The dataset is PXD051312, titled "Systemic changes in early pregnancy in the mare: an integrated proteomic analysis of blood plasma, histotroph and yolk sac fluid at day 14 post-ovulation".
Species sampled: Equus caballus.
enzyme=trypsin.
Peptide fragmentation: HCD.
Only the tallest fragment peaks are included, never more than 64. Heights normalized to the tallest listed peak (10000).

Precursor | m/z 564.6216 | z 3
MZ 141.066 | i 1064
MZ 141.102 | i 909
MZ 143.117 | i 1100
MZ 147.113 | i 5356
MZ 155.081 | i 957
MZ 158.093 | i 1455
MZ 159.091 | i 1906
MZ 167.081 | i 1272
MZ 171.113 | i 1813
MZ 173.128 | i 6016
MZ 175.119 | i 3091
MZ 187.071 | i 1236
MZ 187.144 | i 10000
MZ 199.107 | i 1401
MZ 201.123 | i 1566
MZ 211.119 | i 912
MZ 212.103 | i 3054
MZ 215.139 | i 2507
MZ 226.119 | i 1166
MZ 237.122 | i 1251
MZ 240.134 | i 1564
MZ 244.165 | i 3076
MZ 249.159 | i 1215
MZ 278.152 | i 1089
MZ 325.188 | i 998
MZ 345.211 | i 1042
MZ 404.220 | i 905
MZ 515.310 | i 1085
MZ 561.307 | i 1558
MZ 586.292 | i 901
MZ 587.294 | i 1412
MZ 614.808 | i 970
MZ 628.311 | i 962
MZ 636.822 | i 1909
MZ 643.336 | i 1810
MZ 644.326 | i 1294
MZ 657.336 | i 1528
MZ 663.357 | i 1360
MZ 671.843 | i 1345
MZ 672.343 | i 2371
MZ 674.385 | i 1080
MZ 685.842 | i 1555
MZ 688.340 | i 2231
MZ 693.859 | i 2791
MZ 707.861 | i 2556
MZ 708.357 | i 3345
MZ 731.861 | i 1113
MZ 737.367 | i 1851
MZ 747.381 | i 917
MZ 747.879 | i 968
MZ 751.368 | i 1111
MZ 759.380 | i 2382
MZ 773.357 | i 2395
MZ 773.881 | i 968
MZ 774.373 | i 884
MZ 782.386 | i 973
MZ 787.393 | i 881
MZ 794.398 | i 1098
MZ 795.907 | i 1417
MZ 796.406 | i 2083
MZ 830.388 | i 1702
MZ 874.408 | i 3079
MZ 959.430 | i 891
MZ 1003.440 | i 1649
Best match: TPARFDADELRAAMK [very strong]
Chemical formula: C72H118N22O23S
Calculated mass: 1690.8461 Da
Precursor mass error: -1.8 ppm
Intensity explained: 33%
Bond coverage: 10 of 14
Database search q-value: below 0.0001
Precursor neutral mass: 1690.843 Da
Order not shown by the fragments: A3-D6, L10-R11
Assignments:
y1	147.113
b13^2 isotope	708.357
b8	874.408
b13^2	707.861
b7	759.380
b12^2	672.343
b6	688.340
y14^2 isotope	796.406
b11^2	636.822
a2	171.113
b9	1003.440
y14^2	795.907
int PARFD	587.294
b2	199.107
y2	278.152
y6^2	345.211
y13^2 isotope	747.879
b11-NH3^2	628.311
y13^2	747.381
y14-NH3^2	787.393